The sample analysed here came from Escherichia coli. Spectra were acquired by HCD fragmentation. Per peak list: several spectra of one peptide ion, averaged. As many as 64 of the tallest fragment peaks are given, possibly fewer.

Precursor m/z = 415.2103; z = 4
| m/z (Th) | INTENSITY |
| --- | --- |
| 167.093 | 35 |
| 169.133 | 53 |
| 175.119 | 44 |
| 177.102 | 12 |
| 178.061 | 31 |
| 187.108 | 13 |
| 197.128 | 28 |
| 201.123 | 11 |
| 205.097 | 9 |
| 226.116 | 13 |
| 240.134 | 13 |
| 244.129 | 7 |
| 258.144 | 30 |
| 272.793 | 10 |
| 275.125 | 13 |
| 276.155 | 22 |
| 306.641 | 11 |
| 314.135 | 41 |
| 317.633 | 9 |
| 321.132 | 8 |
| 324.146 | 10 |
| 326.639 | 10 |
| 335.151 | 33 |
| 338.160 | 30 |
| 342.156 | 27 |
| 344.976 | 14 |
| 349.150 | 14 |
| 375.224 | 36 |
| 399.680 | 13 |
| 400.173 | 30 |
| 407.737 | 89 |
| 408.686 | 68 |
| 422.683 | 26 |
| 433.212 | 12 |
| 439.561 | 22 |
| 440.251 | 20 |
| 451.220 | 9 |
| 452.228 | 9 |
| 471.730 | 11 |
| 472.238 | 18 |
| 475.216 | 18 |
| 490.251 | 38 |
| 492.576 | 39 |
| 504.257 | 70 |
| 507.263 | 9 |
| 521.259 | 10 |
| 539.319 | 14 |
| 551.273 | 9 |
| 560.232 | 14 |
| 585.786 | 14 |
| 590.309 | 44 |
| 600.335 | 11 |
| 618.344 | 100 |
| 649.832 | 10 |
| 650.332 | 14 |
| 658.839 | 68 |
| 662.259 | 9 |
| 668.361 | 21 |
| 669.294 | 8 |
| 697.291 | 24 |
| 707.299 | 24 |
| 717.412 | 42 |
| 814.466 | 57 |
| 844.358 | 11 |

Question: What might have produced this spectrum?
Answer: FGHHGGNHPVKDVEK
Assignment confidence: 0.99

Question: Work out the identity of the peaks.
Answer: {"618.344": "y5", "407.737": "y7 2+", "504.257": "y14 3+", "658.839": "y12 2+", "814.466": "y7", "169.133": "int PV-CO", "590.309": "y11 2+", "717.412": "y6", "490.251": "y4", "375.224": "y3", "258.144": "y2-H2O", "197.128": "int PV", "342.156": "b3", "422.683": "b8 2+", "707.299": "b7", "276.155": "y2", "439.561": "y12 3+", "668.361": "int PVKDVE", "440.251": "int PVKD", "472.238": "y4-H2O", "539.319": "int PVKDV", "650.332": "y12-H2O 2+ 13C", "275.125": "int HH", "177.102": "a2", "844.358": "b8", "600.335": "y5-H2O", "649.832": "y12-H2O 2+", "324.146": "b3-H2O", "205.097": "b2", "244.129": "int KD"}

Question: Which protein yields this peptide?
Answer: Carbamoyl phosphate synthase small chain (carA, P0A6F1), residues 288 to 302.

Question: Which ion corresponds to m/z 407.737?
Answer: The peak at m/z 407.737 is y7 2+: the last 7 residues (PVKDVEK), charge 2+.

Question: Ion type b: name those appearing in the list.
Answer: b2, b3, b7 and b8.